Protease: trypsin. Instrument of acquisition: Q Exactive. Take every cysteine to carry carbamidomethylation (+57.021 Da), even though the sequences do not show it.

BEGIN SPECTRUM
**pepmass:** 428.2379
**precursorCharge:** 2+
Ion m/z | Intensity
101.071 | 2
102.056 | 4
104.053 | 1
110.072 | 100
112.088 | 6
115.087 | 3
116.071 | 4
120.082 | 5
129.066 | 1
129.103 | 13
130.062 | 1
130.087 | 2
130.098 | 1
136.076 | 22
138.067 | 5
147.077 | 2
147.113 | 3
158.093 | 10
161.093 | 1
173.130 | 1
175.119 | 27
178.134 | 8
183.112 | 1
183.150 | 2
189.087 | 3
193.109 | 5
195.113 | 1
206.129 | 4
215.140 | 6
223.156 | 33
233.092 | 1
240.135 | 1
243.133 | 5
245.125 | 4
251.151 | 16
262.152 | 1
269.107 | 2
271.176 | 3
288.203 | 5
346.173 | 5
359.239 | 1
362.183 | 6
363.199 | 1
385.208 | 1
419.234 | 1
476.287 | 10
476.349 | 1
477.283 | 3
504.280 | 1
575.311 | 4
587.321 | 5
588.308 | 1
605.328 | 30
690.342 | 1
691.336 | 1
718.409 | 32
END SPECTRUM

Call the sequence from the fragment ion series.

The uncharged mass of the precursor at m/z 428.2379 (2+) is 854.461 Da.

y ladder, read from the C-terminal end, beginning with water plus a proton (19.018):
y1 175.119: +156.101 = R
y2 262.152: +87.033 = S
y3 363.199: +101.047 = T
y4 476.287: +113.088 = L/I
y5 605.328: +129.041 = E
y6 718.409: +113.081 = L/I
From the last y ion up to MH+: 137.06 = H

Peptide match HLELTSR; calc. mass 854.461 Da. Caveat: nothing in these steps tells L from I.

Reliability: very high
Peak annotations: 175.119 = y1 +R, 262.152 = y2 +S, 363.199 = y3 +T, 476.287 = y4 +L, 605.328 = y5 +E, 718.409 = y6 +L, 251.151 = b2 +HL, 158.093 = y1-NH3, 245.125 = y2-NH3, 346.173 = y3-NH3, 587.321 = y5-H2O, 588.308 = y5-NH3, 362.183 = b3-H2O, 223.156 = a2, 419.234 = parent-H2O²⁺, 161.093 = internal TS-CO, 189.087 = internal TS, 215.140 = internal LT, 243.133 = internal LE, 102.056 = imm(E), 110.072 = imm(H), 112.088 = imm(R-NH3)